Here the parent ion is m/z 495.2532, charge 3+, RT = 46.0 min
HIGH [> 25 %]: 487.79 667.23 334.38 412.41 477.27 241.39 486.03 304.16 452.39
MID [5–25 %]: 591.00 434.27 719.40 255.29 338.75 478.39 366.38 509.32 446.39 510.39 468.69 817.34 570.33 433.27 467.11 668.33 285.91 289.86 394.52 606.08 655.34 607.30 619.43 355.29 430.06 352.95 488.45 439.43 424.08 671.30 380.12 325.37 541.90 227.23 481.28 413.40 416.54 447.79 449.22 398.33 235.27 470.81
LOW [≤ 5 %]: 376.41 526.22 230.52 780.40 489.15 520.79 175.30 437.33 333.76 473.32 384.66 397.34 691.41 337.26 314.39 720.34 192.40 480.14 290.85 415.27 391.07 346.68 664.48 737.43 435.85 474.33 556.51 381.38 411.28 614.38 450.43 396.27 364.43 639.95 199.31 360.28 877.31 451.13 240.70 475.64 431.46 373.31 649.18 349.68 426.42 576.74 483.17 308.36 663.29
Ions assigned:
304.16 y2
433.27 y3
570.33 y4
285.91 y4^2
667.23 y5
334.38 y5^2
780.40 y6
487.79 y8^2
817.34 b5
591.00 b8^2
655.34 b9^2
412.41 b2-H3PO4
509.32 b3-H3PO4
719.40 b5-H3PO4
477.27 b7-H3PO4^2
541.90 b8-H3PO4^2
413.40 b2-H3PO4 iso1
668.33 y5 iso1
720.34 b5-H3PO4 iso1
Proposed sequence: [TMT6plex]-LS[Phospho]PPLPHEER - confident
Molecular formula: C60[13C]4H104N16[15N]O21P
Theoretical neutral mass: 1482.7435 Da
Matched intensity: 49%
Bonds covered: 7 of 9
From protein: Centrosomal protein of 164 kDa (CEP164, Q9UPV0)
Protein positions: 471-480
Precursor neutral mass: 1482.738 Da

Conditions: The biological material was derived from Homo sapiens. Experimental condition: strain: HEK293T; material: cells; extract: phosphopeptide enrichment (Fe-NTA); fraction: 4. Peptides were produced with trypsin as the protease. How were the spectra acquired? On Orbitrap Fusion Lumos, using CID. Expect fragment mass errors of up to 0.5 m/z.